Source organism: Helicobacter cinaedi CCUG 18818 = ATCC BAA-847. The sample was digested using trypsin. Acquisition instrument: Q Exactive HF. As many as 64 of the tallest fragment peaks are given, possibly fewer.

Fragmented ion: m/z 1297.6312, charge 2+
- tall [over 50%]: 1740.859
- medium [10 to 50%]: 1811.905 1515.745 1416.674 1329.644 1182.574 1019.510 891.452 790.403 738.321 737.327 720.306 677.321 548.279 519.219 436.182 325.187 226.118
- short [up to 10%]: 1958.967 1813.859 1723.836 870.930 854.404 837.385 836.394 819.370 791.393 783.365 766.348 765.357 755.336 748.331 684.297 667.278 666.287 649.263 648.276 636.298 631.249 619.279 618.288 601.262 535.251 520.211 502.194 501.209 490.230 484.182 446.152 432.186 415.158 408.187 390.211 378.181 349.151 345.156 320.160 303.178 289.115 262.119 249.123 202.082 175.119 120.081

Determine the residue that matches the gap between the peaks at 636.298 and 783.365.
Gap of 147.067 observed, consistent with residue mass 147.068 for phenylalanine (F).

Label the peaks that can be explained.
y1 (175.119) | y3 (303.178) | y4 (390.211) | y6 (548.279) | y7 (677.321) | y8 (790.403) | y9 (891.452) | y10 (1019.510) | y11 (1182.574) | y12 (1329.644) | y13 (1416.674) | y14 (1515.745) | y16 (1740.859) | y16²⁺ (870.930) | y17 (1811.905) | y18 (1958.967) | b5 (535.251) | b6 (636.298) | b7 (783.365) | b8 (854.404) | y16-NH3 (1723.836) | b6-H2O (618.288) | b6-NH3 (619.279) | b7-H2O (765.357) | b7-NH3 (766.348) | b8-H2O (836.394) | b8-NH3 (837.385) | SN internal (202.082) | PQ internal (226.118) | FT internal (249.123) | NF internal (262.119) | SSN internal (289.115) | TFA internal (320.160) | PQV internal (325.187) | SNF internal (349.151) | SSNF internal (436.182) | immonium F (120.081)

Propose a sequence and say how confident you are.
VSSNFTFAPQVSFYQTIEGTSGAR
Reliability: 0.99

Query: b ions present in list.
b5, b6, b7 and b8.

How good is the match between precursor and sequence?
Calculated m/z: 1297.6297; error: +1.1 ppm.

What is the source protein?
Outer membrane protein (HCBAA847_1133, A0AAI8QH29), residues 339 to 362.